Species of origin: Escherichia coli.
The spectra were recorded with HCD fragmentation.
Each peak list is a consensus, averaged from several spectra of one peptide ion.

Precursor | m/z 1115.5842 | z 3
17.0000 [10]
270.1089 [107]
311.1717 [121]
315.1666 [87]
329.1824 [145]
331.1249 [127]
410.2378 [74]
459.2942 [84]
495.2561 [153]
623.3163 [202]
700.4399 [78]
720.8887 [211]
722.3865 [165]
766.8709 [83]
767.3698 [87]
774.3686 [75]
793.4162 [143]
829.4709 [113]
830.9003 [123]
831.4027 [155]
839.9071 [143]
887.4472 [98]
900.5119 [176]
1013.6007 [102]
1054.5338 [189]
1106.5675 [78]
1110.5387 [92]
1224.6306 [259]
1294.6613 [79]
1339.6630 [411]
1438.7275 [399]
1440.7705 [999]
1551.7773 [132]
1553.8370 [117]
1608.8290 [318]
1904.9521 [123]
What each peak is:
* 459.2942 = y5
* 700.4399 = y7 +LQ
* 829.4709 = y8 +E
* 900.5119 = y9 +A
* 1013.6007 = y10 +L
* 1440.7705 = y15
* 720.8887 = y15++
* 1553.8370 = y16 +L
* 329.1824 = b3 +INT
* 839.9071 = b14++
* 1904.9521 = b16 +IL
* 311.1717 = b3-H2O
* 410.2378 = b4-H2O
* 766.8709 = b13-H2O++
* 767.3698 = b13-NH3++
* 830.9003 = b14-H2O++
* 831.4027 = b14-NH3++
* 887.4472 = b15-H2O++
* 270.1089 = int. PGD
* 315.1666 = int. NTV
* 331.1249 = int. GDSA
Possible sequences:
  INTVMQM[Oxidation]AFFHLTQILPGDSALAELQGAIAK, tentative
  INTVM[Oxidation]QMAFFHLTQILPGDSALAELQGAIAK, doubtful